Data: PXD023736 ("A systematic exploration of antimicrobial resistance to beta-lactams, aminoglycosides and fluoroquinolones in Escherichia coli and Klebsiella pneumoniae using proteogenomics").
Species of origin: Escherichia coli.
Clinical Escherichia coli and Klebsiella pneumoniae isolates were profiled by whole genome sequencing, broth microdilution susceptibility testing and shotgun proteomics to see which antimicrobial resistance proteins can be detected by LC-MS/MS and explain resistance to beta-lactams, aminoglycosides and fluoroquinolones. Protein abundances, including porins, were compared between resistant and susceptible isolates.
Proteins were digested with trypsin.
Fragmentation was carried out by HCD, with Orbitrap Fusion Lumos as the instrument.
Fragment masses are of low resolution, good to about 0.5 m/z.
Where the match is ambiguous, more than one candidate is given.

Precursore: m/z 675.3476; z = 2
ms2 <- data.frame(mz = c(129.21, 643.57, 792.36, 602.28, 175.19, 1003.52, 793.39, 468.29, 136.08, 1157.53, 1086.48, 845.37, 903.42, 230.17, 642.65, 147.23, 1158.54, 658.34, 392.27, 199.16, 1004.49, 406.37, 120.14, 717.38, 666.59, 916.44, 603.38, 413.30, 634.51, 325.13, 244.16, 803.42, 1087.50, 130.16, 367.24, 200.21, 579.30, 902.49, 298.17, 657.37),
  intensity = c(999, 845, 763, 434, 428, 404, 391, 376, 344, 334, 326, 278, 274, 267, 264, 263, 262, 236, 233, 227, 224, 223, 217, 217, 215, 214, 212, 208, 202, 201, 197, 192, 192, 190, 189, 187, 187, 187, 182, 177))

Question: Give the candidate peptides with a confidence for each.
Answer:
- KAM[+15.9949]SAQDLLNSR [99%]

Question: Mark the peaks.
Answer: y5 at 602.28; y1 at 175.19; y9 at 1003.52; b11-H2O at 1157.53; y7 at 845.37; y9 isotope at 1004.49; y6 at 717.38; parent-H2O++ at 666.59; y8 at 916.44; y5 isotope at 603.38; y2-H2O at 244.16

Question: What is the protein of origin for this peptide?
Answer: Methionyl-tRNA formyltransferase (fmt, Q8X8F1), residues 293 to 304.

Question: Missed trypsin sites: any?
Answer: 1, namely after K1.